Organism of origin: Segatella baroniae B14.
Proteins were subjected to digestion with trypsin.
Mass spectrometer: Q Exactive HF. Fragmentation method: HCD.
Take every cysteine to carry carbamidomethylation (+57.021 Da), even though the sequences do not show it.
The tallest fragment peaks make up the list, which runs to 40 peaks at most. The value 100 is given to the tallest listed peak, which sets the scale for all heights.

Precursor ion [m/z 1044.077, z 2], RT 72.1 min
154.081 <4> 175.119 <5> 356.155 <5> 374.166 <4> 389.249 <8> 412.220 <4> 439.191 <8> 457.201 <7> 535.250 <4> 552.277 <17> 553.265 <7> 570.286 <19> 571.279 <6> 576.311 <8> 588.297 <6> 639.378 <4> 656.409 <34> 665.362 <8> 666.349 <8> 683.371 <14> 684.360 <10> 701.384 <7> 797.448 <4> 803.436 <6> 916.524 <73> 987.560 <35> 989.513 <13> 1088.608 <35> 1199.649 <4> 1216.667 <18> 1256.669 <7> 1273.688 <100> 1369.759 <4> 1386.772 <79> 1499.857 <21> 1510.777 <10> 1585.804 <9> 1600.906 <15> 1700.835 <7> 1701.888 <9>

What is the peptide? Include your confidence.
ISANTTILGQTAPYPGITLR - very strong

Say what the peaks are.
{"y1": 175.119, "int(SANT)": 374.166, "y3": 389.249, "b6-H2O": 570.286, "b6": 588.297, "y6-NH3": 639.378, "y6": 656.409, "b7-H2O": 683.371, "b7-NH3": 684.360, "b7": 701.384, "y8": 916.524, "y9": 987.560, "y10": 1088.608, "y11-NH3": 1199.649, "y11": 1216.667, "y12-NH3": 1256.669, "y12": 1273.688, "y13": 1386.772, "y14": 1499.857, "b15-H2O": 1510.777, "y15": 1600.906}